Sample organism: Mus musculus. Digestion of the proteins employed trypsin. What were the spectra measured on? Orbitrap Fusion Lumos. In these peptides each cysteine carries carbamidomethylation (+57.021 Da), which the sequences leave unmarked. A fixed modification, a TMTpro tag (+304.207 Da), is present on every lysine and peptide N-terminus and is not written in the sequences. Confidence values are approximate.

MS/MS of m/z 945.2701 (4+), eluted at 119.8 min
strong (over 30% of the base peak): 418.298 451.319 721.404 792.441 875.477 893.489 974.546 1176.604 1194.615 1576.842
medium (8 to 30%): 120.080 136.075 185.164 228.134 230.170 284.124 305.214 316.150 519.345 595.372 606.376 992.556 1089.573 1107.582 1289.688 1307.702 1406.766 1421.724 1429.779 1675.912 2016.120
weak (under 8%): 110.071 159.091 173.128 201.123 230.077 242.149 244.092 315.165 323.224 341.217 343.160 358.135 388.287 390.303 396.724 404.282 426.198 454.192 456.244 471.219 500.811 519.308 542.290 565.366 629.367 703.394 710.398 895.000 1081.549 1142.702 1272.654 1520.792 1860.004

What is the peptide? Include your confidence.
LTSDATVDSIVIQDGGLLVFGDDKDGSK (high, 99%)

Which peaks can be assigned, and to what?
451.319 [y1], 595.372 [y3], 710.398 [y4], 1142.702 [y5], 629.367 [y6^2+], 1429.779 [y8], 1576.842 [y9], 1675.912 [y10], 895.000 [y11^2+], 2016.120 [y14], 418.298 [b1], 519.345 [b2], 606.376 [b3], 721.404 [b4], 792.441 [b5], 893.489 [b6], 992.556 [b7], 1107.582 [b8], 1194.615 [b9], 1307.702 [b10], 1406.766 [b11], 703.394 [b4-H2O], 875.477 [b6-H2O], 974.546 [b7-H2O], 1089.573 [b8-H2O], 1176.604 [b9-H2O], 1289.688 [b10-H2O], 390.303 [a1], 173.128 [TV-CO internal], 201.123 [TV internal], 228.134 [GGL internal], 230.077 [DGG internal], 242.149 [IQ internal], 244.092 [QD internal], 316.150 [TVD internal], 341.217 [VIQ internal], 343.160 [DGGL internal], 358.135 [QDGG internal], 456.244 [VIQD internal], 120.080 [imm(F)], 305.214 [cleaved tag]

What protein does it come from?
Cell surface hyaluronidase (Cemip2, Q5FWI3), residues 143 to 170.

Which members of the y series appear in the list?
y1, y3, y4, y5, y6, y8, y9, y10, y11 and y14.

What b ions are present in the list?
b1, b2, b3, b4, b5, b6, b7, b8, b9, b10 and b11.

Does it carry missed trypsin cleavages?
Yes; the enzyme missed 1, after K24.